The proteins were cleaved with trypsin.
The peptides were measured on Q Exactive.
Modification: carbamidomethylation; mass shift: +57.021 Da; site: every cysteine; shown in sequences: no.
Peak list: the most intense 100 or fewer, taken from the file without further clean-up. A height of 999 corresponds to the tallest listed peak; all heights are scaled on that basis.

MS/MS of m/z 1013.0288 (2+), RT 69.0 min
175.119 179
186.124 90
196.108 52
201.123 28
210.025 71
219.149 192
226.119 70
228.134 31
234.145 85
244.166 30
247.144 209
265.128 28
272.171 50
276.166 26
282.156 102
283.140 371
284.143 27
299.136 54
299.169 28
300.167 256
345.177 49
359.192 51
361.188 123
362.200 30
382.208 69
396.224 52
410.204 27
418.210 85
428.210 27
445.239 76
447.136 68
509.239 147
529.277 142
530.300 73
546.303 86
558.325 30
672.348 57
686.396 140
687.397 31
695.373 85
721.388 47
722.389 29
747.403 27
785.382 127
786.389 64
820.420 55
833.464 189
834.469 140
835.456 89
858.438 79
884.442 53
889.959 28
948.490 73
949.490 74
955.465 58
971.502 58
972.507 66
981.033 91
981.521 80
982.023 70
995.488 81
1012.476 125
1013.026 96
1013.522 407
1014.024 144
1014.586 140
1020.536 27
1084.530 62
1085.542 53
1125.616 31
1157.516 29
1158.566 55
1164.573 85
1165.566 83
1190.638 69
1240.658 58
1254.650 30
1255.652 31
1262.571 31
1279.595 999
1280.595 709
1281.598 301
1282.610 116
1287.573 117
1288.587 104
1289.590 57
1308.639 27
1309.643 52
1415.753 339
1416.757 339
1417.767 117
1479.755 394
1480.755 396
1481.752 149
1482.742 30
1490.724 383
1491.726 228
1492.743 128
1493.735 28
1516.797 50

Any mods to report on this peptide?
The answer is yes: oxidation on M15.

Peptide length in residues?
18 residues.

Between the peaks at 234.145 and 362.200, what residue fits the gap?
The peaks are 128.055 apart, matching glutamine (Q) with residue mass 128.059.

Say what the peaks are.
y2 = 234.145 | y3 = 362.200 | y4 = 509.239 | y6 = 785.382 | y7 = 884.442 | y9 = 1084.530 | y11 = 1254.650 | y13 = 1479.755 | y16 2+ = 889.959 | b2 = 247.144 | b3 = 361.188 | b4 = 418.210 | b5 = 546.303 | b12 = 1240.658 | b14 = 1516.797 | y3-NH3 = 345.177 | y4-CH4SO = 445.239 | y5-CH4SO = 558.325 | y6-CH4SO = 721.388 | y9-CH4SO = 1020.536 | y11-CH4SO = 1190.638 | y13-CH4SO = 1415.753 | b5-NH3 = 529.277 | a2 = 219.149 | precursor-CH4SO 2+ = 981.033 | precursor 2+ = 1013.026 | int. PQG = 283.140 | int. QGI = 299.169 | int. NGK = 300.167 | int. PQGI = 396.224 | int. PQG iso1 = 284.143 | y6-CH4SO iso1 = 722.389 | y6 iso1 = 786.389 | y9 iso1 = 1085.542 | y11 iso1 = 1255.652 | y13-CH4SO iso1 = 1416.757 | y13-CH4SO iso2 = 1417.767 | y13 iso1 = 1480.755 | y13 iso2 = 1481.752

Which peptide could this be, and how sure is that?
1. FVNGKPQGIEAVYIM[+15.9949]QSK - 99%

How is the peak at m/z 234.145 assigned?
m/z 234.145 is labelled y2, which refers to the last 2 residues (SK), charge 1+.

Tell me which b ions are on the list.
b2, b3, b4, b5, b12 and b14.

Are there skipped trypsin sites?
Zero missed sites.

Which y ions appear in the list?
y2, y3, y4, y6, y7, y9, y11, y13 and y16.